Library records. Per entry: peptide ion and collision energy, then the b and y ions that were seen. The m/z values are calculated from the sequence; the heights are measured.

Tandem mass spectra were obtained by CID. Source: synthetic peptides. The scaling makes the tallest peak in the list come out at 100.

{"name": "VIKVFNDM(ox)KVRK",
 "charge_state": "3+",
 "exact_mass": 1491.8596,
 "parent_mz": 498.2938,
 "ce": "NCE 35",
 "mz_values": [213.160, 339.210, 402.282, 440.323, 453.745, 527.279, 530.377, 576.813, 640.861, 673.884, 677.413, 697.403, 816.461],
 "intensity_values": [4, 15, 2, 3, 2, 14, 1, 42, 100, 2, 1, 4, 5],
 "ann": ["b2", "y5^2", "y3", "b4", "y7^2", "y8^2", "y4", "y9^2", "y10^2", "b11^2", "y5", "y11^2", "b7"]}

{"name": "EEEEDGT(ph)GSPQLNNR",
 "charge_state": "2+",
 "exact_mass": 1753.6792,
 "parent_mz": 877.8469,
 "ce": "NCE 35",
 "mz_values": [259.092, 289.162, 388.135, 403.205, 516.289, 517.178, 632.205, 644.347, 684.283, 689.226, 741.400, 748.804, 813.326, 828.432, 885.454, 1014.294, 1066.468, 1123.489, 1238.516, 1239.405, 1352.489, 1466.532],
 "intensity_values": [1, 5, 1, 11, 16, 5, 4, 2, 2, 3, 100, 5, 11, 88, 13, 10, 2, 9, 5, 5, 2, 2],
 "ann": ["b2", "y2", "b3", "y3", "y4", "b4", "b5", "y5", "y12^2", "b6", "y6", "y13^2", "y14^2", "y7", "y8", "b9", "y9", "y10", "y11", "b11", "b12", "b13"]}

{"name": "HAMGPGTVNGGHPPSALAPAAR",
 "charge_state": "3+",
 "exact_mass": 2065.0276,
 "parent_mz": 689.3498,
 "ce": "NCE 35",
 "mz_values": [209.103, 340.144, 397.165, 414.246, 427.248, 475.775, 485.283, 551.240, 558.754, 598.367, 601.325, 607.280, 652.287, 658.347, 699.323, 707.881, 751.356, 756.436, 758.405, 786.916, 791.383, 826.902, 835.442, 853.489, 863.953, 865.398, 910.947, 929.473, 946.465, 950.542, 964.992, 979.441, 1116.500],
 "intensity_values": [6, 3, 4, 5, 4, 34, 3, 2, 19, 3, 2, 2, 2, 5, 2, 2, 2, 3, 2, 2, 2, 4, 23, 10, 60, 12, 2, 100, 2, 34, 21, 6, 13],
 "ann": ["b2", "b3", "b4", "y4", "y9^2", "y10^2", "y5", "b6", "b12^2", "y6", "y13^2", "b13^2", "b7", "y14^2", "b15^2", "y15^2", "b8", "y8", "y16^2", "y17^2", "b17^2", "b18^2", "y18^2", "y9", "y19^2", "b9", "b20^2", "y20^2", "b21^2", "y10", "y21^2", "b11", "b12"]}

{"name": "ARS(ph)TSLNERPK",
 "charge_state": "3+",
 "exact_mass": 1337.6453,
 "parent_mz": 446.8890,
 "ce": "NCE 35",
 "mz_values": [147.113, 198.076, 200.637, 228.146, 244.166, 248.599, 265.158, 292.115, 322.180, 348.657, 378.722, 395.144, 400.267, 405.679, 422.238, 470.200, 472.762, 496.192, 529.309, 548.251, 556.261, 583.224, 596.777, 634.311, 643.352, 696.308, 756.436, 810.351, 939.393],
 "intensity_values": [5, 1, 18, 8, 20, 6, 5, 6, 39, 14, 33, 14, 46, 11, 100, 6, 11, 6, 55, 43, 15, 30, 15, 3, 66, 9, 5, 1, 2],
 "ann": ["y1", "b3^2", "y3^2", "b2", "y2", "b4^2", "y4^2", "b5^2", "y5^2", "b6^2", "y6^2", "b3", "y3", "b7^2", "y7^2", "b8^2", "y8^2", "b4", "y4", "b9^2", "y9^2", "b5", "b10^2", "y10^2", "y5", "b6", "y6", "b7", "b8"]}

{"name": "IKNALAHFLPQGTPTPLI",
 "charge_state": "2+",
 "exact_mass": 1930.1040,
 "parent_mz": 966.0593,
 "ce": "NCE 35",
 "mz_values": [342.239, 540.350, 611.388, 641.387, 696.388, 698.408, 744.920, 748.446, 795.444, 826.467, 843.970, 845.470, 895.515, 900.512, 909.517, 923.520, 1008.599, 1036.604, 1105.652, 1183.672, 1233.710, 1290.732, 1320.731, 1391.768, 1575.889, 1589.880, 1689.932],
 "intensity_values": [18, 17, 8, 4, 7, 4, 1, 11, 23, 2, 2, 1, 25, 61, 4, 89, 100, 15, 3, 8, 16, 7, 14, 37, 1, 14, 1],
 "ann": ["y3", "b5", "b6", "y6", "y13^2", "y7", "b14^2", "b7", "b15^2", "y8", "b16^2", "y16^2", "b8", "b17^2", "y17^2", "y9", "b9", "y10", "b10", "y11", "b11", "b12", "y12", "y13", "y15", "b15", "y16"]}

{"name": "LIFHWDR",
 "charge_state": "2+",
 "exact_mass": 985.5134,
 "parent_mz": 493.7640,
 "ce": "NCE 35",
 "mz_values": [175.119, 227.175, 290.146, 307.146, 374.244, 380.680, 406.708, 437.222, 476.225, 511.303, 613.284, 697.382, 760.353, 812.409],
 "intensity_values": [12, 14, 2, 12, 2, 100, 14, 16, 37, 8, 29, 4, 73, 14],
 "ann": ["y1", "b2", "y2", "y4^2", "b3", "y5^2", "b6^2", "y6^2", "y3", "b4", "y4", "b5", "y5", "b6"]}

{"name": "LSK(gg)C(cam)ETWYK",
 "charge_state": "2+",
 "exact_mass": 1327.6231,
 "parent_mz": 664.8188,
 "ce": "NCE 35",
 "mz_values": [201.123, 310.176, 417.195, 443.261, 496.255, 510.234, 564.761, 591.766, 597.303, 603.292, 608.277, 726.346, 732.334, 833.382, 886.376, 1019.461, 1128.514, 1182.525, 1215.546],
 "intensity_values": [2, 17, 5, 15, 20, 2, 100, 3, 24, 9, 88, 14, 6, 9, 58, 17, 11, 17, 3],
 "ann": ["b2", "y2", "b6^2", "b3", "y3", "b7^2", "y7^2", "b8^2", "y4", "b4", "y8^2", "y5", "b5", "b6", "y6", "b7", "y7", "b8", "y8"]}

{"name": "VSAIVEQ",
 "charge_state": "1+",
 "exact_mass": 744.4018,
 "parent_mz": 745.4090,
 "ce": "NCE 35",
 "mz_values": [258.145, 276.119, 371.229, 375.187, 470.297, 488.271, 559.309, 599.340, 646.341],
 "intensity_values": [11, 10, 43, 35, 78, 10, 19, 100, 1],
 "ann": ["b3", "y2", "b4", "y3", "b5", "y4", "y5", "b6", "y6"]}

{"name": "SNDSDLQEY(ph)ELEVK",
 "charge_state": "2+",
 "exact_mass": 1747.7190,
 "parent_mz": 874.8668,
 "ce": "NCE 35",
 "mz_values": [246.181, 317.109, 375.224, 404.141, 488.308, 495.215, 519.168, 559.244, 615.786, 617.350, 632.252, 673.300, 716.816, 760.311, 774.329, 831.351, 860.380, 889.353, 989.423, 1117.481, 1132.383, 1230.565, 1261.426, 1345.592, 1374.510, 1432.624, 1503.552, 1547.651, 1602.621],
 "intensity_values": [3, 1, 23, 14, 29, 2, 28, 17, 23, 27, 43, 14, 31, 55, 59, 75, 100, 7, 94, 11, 15, 57, 24, 48, 12, 30, 22, 7, 23],
 "ann": ["y2", "b3", "y3", "b4", "y4", "y7^2", "b5", "y8^2", "y9^2", "y5", "b6", "y10^2", "y11^2", "b7", "y12^2", "y13^2", "y6", "b8", "y7", "y8", "b9", "y9", "b10", "y10", "b11", "y11", "b12", "y12", "b13"]}

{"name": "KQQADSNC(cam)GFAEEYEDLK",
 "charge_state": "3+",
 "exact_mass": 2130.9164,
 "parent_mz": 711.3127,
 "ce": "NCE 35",
 "mz_values": [257.161, 260.197, 329.661, 375.224, 385.219, 386.683, 456.257, 463.211, 466.698, 495.209, 498.730, 504.266, 568.743, 571.283, 572.264, 600.775, 604.262, 658.315, 667.330, 668.783, 680.790, 733.304, 737.811, 772.358, 781.327, 796.372, 814.836, 838.841, 874.359, 879.357, 925.415, 932.389, 936.871, 938.389, 989.411, 993.413, 996.452, 1002.418, 1136.479, 1143.520, 1200.542, 1207.516, 1336.559],
 "intensity_values": [1, 8, 1, 16, 5, 5, 6, 4, 24, 10, 17, 23, 85, 10, 20, 7, 82, 6, 52, 47, 13, 39, 4, 10, 9, 56, 28, 3, 7, 27, 85, 8, 26, 9, 14, 44, 100, 1, 15, 11, 15, 8, 1],
 "ann": ["b2", "y2", "b6^2", "y3", "b3", "b7^2", "b4", "y7^2", "b8^2", "b9^2", "y8^2", "y4", "b10^2", "b5", "y9^2", "y10^2", "b11^2", "b6", "y5", "b12^2", "y11^2", "b13^2", "y12^2", "b7", "y13^2", "y6", "b14^2", "y14^2", "y15^2", "b15^2", "y7", "b8", "b16^2", "y16^2", "b9", "b17^2", "y8", "y17^2", "b10", "y9", "y10", "b11", "b12"]}

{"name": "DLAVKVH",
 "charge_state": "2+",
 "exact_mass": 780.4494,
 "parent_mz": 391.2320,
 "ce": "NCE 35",
 "mz_values": [156.077, 229.118, 255.145, 277.176, 300.155, 333.719, 383.240, 399.224, 482.309, 527.319, 553.346, 626.387],
 "intensity_values": [11, 42, 9, 33, 28, 25, 42, 5, 44, 2, 100, 8],
 "ann": ["y1", "b2", "y2", "y5^2", "b3", "y6^2", "y3", "b4", "y4", "b5", "y5", "b6"]}

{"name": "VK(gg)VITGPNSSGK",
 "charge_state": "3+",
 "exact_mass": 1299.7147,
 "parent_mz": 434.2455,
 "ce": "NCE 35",
 "mz_values": [147.113, 204.134, 277.687, 291.166, 295.151, 323.661, 328.211, 342.214, 356.721, 374.185, 378.198, 405.248, 441.282, 462.269, 480.261, 492.241, 505.785, 549.301, 554.366, 577.812, 589.294, 601.330, 646.315, 655.414, 712.435, 747.363],
 "intensity_values": [1, 2, 6, 6, 86, 100, 32, 29, 31, 61, 15, 5, 6, 6, 21, 16, 5, 1, 38, 3, 69, 5, 46, 38, 31, 17],
 "ann": ["y1", "y2", "b4^2", "y3", "y6^2", "y7^2", "b5^2", "b2", "b6^2", "y8^2", "y4", "b7^2", "b3", "b8^2", "y10^2", "y5", "b9^2", "b10^2", "b4", "b11^2", "y6", "y11^2", "y7", "b5", "b6", "y8"]}